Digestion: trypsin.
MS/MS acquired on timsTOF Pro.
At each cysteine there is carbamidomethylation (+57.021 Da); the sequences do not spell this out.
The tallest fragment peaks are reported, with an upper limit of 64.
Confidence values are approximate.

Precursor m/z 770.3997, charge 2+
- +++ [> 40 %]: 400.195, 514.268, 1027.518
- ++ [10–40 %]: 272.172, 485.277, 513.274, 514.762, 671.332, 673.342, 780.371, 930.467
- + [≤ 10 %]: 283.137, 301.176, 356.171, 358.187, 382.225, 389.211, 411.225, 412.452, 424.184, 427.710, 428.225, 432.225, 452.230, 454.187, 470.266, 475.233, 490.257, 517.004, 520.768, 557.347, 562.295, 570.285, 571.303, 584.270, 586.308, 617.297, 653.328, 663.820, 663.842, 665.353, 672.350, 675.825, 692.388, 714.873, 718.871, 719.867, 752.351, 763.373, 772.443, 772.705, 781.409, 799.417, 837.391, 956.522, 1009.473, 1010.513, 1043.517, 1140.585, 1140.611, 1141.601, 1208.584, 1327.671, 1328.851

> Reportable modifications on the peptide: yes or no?
Nope.

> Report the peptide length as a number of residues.
Its length is 12 residues.

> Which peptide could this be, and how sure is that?
* NVWIPMKPYYTK | secure, 99%

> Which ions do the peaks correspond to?
- b3, 400.195
- y3, 411.225
- int. PYY, 424.184
- b4, 513.274
- y8^2, 514.268
- y9-NH3^2, 562.295
- y5-H2O, 653.328
- y10^2, 663.842
- y5, 671.332
- int. PMKPYY, 780.371
- y6-H2O, 781.409
- y6, 799.417
- y7, 930.467
- y8, 1027.518
- y9, 1140.611